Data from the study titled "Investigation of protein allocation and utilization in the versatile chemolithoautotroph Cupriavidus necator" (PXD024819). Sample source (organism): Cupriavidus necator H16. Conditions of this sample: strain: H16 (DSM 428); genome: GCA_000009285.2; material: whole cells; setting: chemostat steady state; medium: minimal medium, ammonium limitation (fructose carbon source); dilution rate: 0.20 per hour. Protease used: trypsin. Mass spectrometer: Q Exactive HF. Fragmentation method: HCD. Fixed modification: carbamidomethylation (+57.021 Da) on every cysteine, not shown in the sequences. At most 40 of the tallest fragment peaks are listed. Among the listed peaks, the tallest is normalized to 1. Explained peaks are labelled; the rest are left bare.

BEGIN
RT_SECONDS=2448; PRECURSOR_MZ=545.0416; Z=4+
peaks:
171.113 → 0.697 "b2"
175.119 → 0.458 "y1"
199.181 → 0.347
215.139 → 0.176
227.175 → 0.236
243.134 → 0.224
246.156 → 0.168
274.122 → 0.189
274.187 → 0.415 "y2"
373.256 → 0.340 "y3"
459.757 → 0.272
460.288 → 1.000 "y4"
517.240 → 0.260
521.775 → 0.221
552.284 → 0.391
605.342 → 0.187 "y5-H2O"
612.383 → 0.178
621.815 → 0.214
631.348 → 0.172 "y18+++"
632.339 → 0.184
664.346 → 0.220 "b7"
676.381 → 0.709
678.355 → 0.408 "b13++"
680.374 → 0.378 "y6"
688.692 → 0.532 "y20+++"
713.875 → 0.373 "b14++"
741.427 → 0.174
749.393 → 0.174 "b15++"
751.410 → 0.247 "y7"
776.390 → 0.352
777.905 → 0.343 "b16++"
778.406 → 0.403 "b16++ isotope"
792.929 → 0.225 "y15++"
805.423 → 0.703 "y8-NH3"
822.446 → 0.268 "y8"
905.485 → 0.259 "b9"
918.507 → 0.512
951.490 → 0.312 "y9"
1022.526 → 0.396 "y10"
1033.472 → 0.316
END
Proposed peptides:
#1 LGDIGHAIQIHAEAAGYSVVR [confident, 99%]
Modifications: none
Molecular formula: C96H153N29O29
Monoisotopic mass: 2176.1389 Da
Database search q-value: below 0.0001
From protein: Methionine aminopeptidase (map, Q0KA15)